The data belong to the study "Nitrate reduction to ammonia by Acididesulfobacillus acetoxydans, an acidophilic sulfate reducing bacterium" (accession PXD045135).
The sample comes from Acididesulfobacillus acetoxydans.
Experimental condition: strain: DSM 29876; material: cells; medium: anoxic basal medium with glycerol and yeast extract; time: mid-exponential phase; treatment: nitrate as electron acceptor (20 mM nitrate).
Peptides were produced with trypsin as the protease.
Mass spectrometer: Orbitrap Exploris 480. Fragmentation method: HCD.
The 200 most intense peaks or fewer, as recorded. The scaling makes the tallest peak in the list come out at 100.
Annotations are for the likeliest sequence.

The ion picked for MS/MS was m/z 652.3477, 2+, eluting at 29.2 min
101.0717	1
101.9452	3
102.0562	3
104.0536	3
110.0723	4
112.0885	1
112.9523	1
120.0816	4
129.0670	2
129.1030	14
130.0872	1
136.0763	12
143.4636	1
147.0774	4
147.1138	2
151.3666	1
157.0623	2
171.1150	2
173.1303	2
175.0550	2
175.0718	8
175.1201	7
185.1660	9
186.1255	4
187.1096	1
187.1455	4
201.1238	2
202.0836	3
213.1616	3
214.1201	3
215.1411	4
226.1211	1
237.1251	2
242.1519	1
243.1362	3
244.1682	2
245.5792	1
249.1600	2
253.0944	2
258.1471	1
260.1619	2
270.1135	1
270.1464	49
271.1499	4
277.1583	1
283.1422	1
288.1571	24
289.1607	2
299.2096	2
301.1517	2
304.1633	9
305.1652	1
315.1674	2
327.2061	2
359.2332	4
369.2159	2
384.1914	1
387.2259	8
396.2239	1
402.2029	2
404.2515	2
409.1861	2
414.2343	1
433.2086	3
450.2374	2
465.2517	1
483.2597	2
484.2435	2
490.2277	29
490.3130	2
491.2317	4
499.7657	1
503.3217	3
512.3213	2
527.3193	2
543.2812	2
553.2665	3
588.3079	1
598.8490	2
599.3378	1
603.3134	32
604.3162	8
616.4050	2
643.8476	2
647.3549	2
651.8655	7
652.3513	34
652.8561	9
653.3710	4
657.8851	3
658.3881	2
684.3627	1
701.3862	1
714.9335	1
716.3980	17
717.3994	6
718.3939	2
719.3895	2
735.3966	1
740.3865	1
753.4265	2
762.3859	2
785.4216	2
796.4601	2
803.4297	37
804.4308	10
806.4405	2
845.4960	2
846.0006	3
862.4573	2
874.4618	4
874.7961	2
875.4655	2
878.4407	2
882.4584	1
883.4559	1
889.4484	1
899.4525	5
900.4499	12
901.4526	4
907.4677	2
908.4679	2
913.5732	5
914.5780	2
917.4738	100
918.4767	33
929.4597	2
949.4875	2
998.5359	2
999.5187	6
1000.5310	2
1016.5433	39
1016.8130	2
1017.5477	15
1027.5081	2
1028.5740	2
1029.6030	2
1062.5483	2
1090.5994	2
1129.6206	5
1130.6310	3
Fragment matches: 175.1201 -> y_1 +R | 304.1633 -> y_2 +E | 433.2086 -> y_3 +E | 490.2277 -> y_4 +G | 603.3134 -> y_5 +L | 716.3980 -> y_6 +L | 803.4297 -> y_7 +S | 917.4738 -> y_8 +N | 1016.5433 -> y_9 +V | 1129.6206 -> y_10 +L | 175.0718 -> b_2 +SS | 288.1571 -> b_3 +L | 387.2259 -> b_4 +V | 588.3079 -> b_6 +NS | 701.3862 -> b_7 +L | 785.4216 -> y_7-H2O | 900.4499 -> y_8-NH3 | 450.2374 -> y_8-H2O^2 | 998.5359 -> y_9-H2O | 999.5187 -> y_9-NH3 | 499.7657 -> y_9-H2O^2 | 157.0623 -> b_2-H2O | 270.1464 -> b_3-H2O | 369.2159 -> b_4-H2O | 483.2597 -> b_5-H2O | 484.2435 -> b_5-NH3 | 684.3627 -> b_7-NH3 | 796.4601 -> b_8-H2O | 147.0774 -> a_2 | 260.1619 -> a_3 | 359.2332 -> a_4 | 652.3513 -> precursor^2 | 173.1303 -> SL-CO internal | 185.1660 -> LV-CO internal | 186.1255 -> VN-CO internal | 201.1238 -> SL internal | 202.0836 -> NS internal | 213.1616 -> LV internal | 214.1201 -> VN internal | 283.1422 -> VNS-H2O internal | 301.1517 -> VNS internal | 315.1674 -> NSL internal | 327.2061 -> LVN internal | 414.2343 -> SLVN internal | 102.0562 -> immonium E | 112.0885 -> immonium R-NH3 | 271.1499 -> b_3-H2O M+1 | 289.1607 -> b_3 M+1 | 305.1652 -> y_2 M+1 | 491.2317 -> y_4 M+1 | 604.3162 -> y_5 M+1 | 652.8561 -> precursor^2 M+1 | 717.3994 -> y_6 M+1 | 804.4308 -> y_7 M+1 | 901.4526 -> y_8-NH3 M+1 | 918.4767 -> y_8 M+1 | 1000.5310 -> y_9-NH3 M+1 | 1017.5477 -> y_9 M+1 | 1130.6310 -> y_10 M+1
Sequence: SSLVNSLLGEER
Confidence: 0.99
Modifications: none; Chemical formula: C54H94N16O21; Theoretical neutral mass: 1302.6779 Da; Mass error: +2.2 ppm; Explained intensity: 75%; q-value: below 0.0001; Protein match: GTPase Der (der, A0A8S0W3V3); Species: Acididesulfobacillus acetoxydans
Probably co-isolated: IGKNVLEEMYLTGKDPSLIVKEK [z=4] - 147.1138 -> y_1 | 171.1150 -> b_2 | 299.2096 -> b_3 | 404.2515 -> y_3 | 503.3217 -> y_4 | 512.3213 -> b_5 | 616.4050 -> y_5 | 913.5732 -> y_8